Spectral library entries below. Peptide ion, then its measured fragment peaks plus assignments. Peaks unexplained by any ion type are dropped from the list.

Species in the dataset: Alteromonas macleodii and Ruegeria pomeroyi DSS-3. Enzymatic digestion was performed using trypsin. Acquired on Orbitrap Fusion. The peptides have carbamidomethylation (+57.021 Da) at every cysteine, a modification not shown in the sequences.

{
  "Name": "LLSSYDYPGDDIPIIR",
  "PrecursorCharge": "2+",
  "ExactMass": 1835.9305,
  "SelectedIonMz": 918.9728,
  "moz": [175.072,175.119,183.149,199.180,201.124,211.144,223.108,227.175,251.102,279.097,288.203,296.197,314.207,320.124,324.229,338.134,366.129,385.134,453.161,481.313,498.277,498.340,546.297,611.423,679.334,726.451,898.497,995.550,1158.614,1273.642,1436.702,1610.772],
  "intensity": [4.2,18.0,4.4,22.3,4.1,7.2,3.4,17.7,4.6,8.0,4.2,3.9,5.1,6.3,2.9,3.7,8.2,5.3,12.6,5.0,3.5,22.9,2.8,35.0,3.5,10.1,8.3,100.0,24.5,21.2,8.3,11.0],
  "annotation": ["internal SS","y1","internal IP-CO","a2","internal LS","internal IP","internal SY-CO","b2","internal SY","internal YD","y2","b3-H2O","b3","internal SSY-H2O","internal IPI","internal SSY","internal SYD","internal PGDD","internal SSYD","y4-NH3","y9 2+","y4","b5-H2O","y5","b6","y6","y8","y9","y10","y11","y12","y14"]
}
Match confidence: 99%